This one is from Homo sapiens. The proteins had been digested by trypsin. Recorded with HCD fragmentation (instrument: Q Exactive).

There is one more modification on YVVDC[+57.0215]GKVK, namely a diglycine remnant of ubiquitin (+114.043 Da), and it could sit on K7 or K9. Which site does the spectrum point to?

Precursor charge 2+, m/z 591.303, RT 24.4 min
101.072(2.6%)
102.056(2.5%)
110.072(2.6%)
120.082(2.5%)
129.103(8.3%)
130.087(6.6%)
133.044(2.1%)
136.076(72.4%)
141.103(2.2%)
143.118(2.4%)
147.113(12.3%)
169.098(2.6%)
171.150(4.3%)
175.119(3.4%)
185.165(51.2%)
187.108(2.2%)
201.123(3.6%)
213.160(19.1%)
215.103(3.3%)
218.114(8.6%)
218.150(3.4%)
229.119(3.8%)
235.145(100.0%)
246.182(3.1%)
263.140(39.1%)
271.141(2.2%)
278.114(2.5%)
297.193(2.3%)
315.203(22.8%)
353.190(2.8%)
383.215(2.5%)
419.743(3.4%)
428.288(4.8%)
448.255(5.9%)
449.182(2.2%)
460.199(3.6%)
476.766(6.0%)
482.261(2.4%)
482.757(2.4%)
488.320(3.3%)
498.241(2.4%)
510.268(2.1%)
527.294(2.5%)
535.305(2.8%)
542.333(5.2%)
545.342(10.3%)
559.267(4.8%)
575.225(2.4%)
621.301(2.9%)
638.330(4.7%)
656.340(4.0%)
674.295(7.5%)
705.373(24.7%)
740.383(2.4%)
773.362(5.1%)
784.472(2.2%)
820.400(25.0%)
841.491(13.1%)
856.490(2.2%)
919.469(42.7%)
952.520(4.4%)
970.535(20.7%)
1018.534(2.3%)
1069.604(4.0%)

So it is K7: YVVDC[+57.0215]GK[+114.0429]VK. Agreement with y1 at 147.113 and y2 at 246.182 is found for K7 but not for K9.

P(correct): 99%
Fragment ions: 235.145: a2 | 136.076: imm(Y) | 919.469: y7 | 263.140: b2 | 820.400: y6 | 705.373: y5 | 147.113: y1 | 545.342: y4 | 129.103: y1-H2O | 130.087: y1-NH3 | 559.267: int(C[+57.0215]GK[+114.0429]V) | 460.199: b7-NH3^2 | 488.320: y3 | 215.103: int(VD) | 246.182: y2 | 353.190: y5^2 | 575.225: int(DC[+57.0215]GK[+114.0429]) | 1018.534: y8 | 187.108: int(VD-CO) | 133.044: imm(C(cam))